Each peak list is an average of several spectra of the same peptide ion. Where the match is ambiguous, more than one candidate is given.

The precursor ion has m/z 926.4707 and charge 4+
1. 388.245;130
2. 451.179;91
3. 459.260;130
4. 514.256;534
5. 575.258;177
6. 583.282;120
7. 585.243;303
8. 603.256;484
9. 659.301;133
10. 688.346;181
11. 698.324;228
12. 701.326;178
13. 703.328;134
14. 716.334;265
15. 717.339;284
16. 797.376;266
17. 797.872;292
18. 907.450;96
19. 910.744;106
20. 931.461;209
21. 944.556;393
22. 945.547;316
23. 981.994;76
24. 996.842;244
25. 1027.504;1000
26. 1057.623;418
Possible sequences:
1. TDDASLIPAEQYLVQHPGPASISVSVPNLDEGNLR [low, 60%]
Fragment annotation:
  459.26 y(4)
  514.26 y(9)(2+)
  575.26 a(6)
  585.24 b(6)-H2O
  603.26 b(6)
  688.35 a(7)
  698.32 b(7)-H2O
  703.33 y(6)
  716.33 b(7)
  1027.50 y(9)

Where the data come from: The sample was taken from Zea mays. The technique used to fragment the peptides was CID.